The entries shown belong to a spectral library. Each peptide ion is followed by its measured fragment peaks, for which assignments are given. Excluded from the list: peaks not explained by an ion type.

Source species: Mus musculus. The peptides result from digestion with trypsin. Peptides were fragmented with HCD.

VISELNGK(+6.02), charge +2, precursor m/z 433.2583
135.1223 / 16 (y1-H2O)
136.1063 / 5 (y1-NH3)
153.1328 / 9 (y1)
185.1647 / 100 (a2)
189.0870 / 6 (int SE-CO)
201.1233 / 4 (int IS)
210.1543 / 14 (y2)
213.1595 / 15 (b2)
217.0818 / 16 (int SE)
228.1338 / 3 (int LN)
307.1701 / 13 (y3-NH3)
324.1968 / 24 (y3)
330.1655 / 6 (int ISE)
420.2537 / 9 (y4-NH3)
437.2808 / 19 (y4)
444.2082 / 3 (int SELN)
566.3234 / 4 (y5)
635.3431 / 6 (y6-H2O)
636.3298 / 9 (y6-NH3)
653.3552 / 76 (y6)
766.4391 / 10 (y7)
Conf.: 99%

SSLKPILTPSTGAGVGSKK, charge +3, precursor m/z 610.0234
129.1024 / 100 (y1-H2O)
186.0874 / 17 (int GAG)
228.1342 / 13 (int AGV)
270.1451 / 15 (b3-H2O)
324.2284 / 15 (int PIL)
393.7275 / 16 (y9-H2O++)
419.2613 / 22 (y4)
425.2763 / 16 (int PILT)
494.7746 / 58 (y11++)
575.3522 / 28 (y6)
626.3870 / 33 (b6)
646.3879 / 14 (y7)
703.4092 / 43 (y8)
739.4714 / 42 (b7)
804.4573 / 38 (y9)
822.5097 / 16 (b8-H2O)
840.5182 / 33 (b8)
891.4888 / 37 (y10)
988.5406 / 58 (y11)
Conf.: 99%

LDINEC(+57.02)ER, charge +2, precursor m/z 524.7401
102.0554 / 6 (immonium E)
158.0926 / 4 (y1-NH3)
175.1190 / 33 (y1)
201.1233 / 61 (a2)
211.1078 / 4 (b2-H2O)
228.1342 / 7 (int IN)
229.1182 / 47 (b2)
290.0802 / 4 (int EC(+57.02))
304.1606 / 9 (y2)
447.1645 / 8 (y3-NH3)
464.1919 / 31 (y3)
575.2239 / 7 (y4-H2O)
593.2344 / 37 (y4)
690.2508 / 17 (y5-NH3)
707.2775 / 100 (y5)
803.3331 / 6 (y6-NH3)
820.3616 / 61 (y6)
917.3766 / 4 (y7-H2O)
918.3638 / 9 (y7-NH3)
935.3885 / 55 (y7)
Conf.: 99%

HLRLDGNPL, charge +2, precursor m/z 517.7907
110.0715 / 32 (immonium H)
132.1018 / 9 (y1)
223.1548 / 9 (a2)
229.1544 / 100 (y2)
251.1498 / 9 (b2)
395.2027 / 12 (b7-NH3++)
403.7165 / 31 (b7++)
509.2767 / 9 (p-NH3++)
635.3641 / 11 (b5)
778.4298 / 15 (a7)
789.3993 / 13 (b7-NH3)
806.4253 / 86 (b7)
Conf.: 95%